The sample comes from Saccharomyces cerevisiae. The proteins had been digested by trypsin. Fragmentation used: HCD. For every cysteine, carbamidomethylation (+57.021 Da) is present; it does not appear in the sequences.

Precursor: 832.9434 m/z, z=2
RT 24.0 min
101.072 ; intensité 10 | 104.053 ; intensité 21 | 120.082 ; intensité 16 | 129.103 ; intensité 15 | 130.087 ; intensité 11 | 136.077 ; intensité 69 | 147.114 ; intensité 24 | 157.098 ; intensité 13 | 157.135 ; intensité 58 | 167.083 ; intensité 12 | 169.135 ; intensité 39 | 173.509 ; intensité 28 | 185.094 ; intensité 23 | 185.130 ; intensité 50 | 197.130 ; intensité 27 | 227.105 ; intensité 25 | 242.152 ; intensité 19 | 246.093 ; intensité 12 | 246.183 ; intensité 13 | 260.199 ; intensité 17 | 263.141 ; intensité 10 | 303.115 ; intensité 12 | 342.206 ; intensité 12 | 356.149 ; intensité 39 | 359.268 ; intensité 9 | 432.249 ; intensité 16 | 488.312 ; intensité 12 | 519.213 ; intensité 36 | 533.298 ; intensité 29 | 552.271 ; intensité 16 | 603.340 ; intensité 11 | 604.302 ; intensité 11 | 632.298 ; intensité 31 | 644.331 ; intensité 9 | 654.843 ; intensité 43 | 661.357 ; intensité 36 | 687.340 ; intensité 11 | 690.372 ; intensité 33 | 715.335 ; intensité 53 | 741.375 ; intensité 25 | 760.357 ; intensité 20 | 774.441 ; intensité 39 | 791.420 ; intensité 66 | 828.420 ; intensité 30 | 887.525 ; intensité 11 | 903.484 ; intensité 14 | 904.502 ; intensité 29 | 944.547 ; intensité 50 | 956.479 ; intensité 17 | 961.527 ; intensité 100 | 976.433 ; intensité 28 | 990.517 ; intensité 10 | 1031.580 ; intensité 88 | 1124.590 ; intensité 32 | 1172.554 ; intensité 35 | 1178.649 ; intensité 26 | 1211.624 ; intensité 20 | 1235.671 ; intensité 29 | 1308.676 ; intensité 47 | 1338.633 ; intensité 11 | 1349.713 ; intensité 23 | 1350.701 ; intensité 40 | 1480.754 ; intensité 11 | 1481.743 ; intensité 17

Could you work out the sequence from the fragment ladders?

Precursor at m/z 832.9434 and 2+, hence neutral mass 1663.872 Da.

From the C-terminus, the y series, with water plus one proton (19.018) as its origin:
y1 147.114: +128.096 = K
y2 246.183: +99.069 = V
y ion 432.249: +186.066 = possibly W, or A + D, or E + G (order not shown)
y ion 533.298: +101.049 = T
y ion 661.357: +128.059 = Q
y ion 774.441: +113.084 = L/I
y ion 887.525: +113.084 = L/I
y ion 944.547: +57.022 = G
y ion 1031.580: +87.033 = S
y ion 1178.649: +147.069 = F
y ion 1235.671: +57.022 = G
y ion 1349.713: +114.042 = N
y ion 1480.754: +131.041 = M
The whole peptide (MH+) lies 184.13 above the last y ion, matching possibly A + L/I (order not shown)

Putting the steps together: [184.13]MNGFSGLLQT[186.066]VK. This is not a full sequence. L stands for leucine or isoleucine, which have the same mass.

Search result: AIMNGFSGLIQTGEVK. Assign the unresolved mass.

AI accounts for the 184.13 gap (calc. 184.121).
GE accounts for the 186.066 gap (calc. 186.064).
Calculated mass 1663.860 Da; observed 1663.872 Da.

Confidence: 99%
Peak annotations: 101.072: immonium Q | 104.053: immonium M | 120.082: immonium F | 129.103: y1-H2O+ | 130.087: y1-NH3+ | 147.114: y1+ | 157.135: a2+ | 185.130: b2+ | 246.183: y2+ | 303.115: int. MNG | 432.249: y4+ | 533.298: y5+ | 644.331: y6-NH3+ | 661.357: y6+ | 760.357: b8-H2O+ | 774.441: y7+ | 887.525: y8+ | 944.547: y9+ | 1031.580: y10+ | 1178.649: y11+ | 1235.671: y12+ | 1349.713: y13+ | 1480.754: y14+